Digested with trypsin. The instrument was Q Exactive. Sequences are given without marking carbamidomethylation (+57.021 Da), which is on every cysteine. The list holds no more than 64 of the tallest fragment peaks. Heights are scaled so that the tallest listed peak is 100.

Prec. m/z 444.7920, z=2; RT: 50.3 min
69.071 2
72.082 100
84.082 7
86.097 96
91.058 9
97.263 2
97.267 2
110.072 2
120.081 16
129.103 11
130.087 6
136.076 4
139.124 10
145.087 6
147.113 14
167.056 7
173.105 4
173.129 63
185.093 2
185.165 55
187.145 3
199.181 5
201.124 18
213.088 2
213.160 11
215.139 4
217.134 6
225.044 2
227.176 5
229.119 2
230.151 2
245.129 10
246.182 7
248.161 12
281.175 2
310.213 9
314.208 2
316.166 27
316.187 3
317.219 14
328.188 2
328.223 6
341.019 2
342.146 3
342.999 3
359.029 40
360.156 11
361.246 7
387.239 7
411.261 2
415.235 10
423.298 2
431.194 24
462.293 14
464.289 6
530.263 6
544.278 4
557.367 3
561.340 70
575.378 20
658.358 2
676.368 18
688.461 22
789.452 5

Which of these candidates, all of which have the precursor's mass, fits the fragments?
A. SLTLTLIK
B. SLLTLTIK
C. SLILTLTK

Answer: C
Count the b and y ions that match: 3 for A, 6 for B and 8 for C.

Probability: 99%
Ion assignments: 147.113 -> y1, 248.161 -> y2, 361.246 -> y3, 462.293 -> y4, 575.378 -> y5, 688.461 -> y6, 201.124 -> b2, 314.208 -> b3, 129.103 -> y1-H2O, 130.087 -> y1-NH3, 230.151 -> y2-H2O, 557.367 -> y5-H2O, 173.129 -> a2, 310.213 -> internal ILT-H2O, 316.187 -> internal TLT, 328.223 -> internal ILT, 84.082 -> imm K-NH3, 86.097 -> imm L/I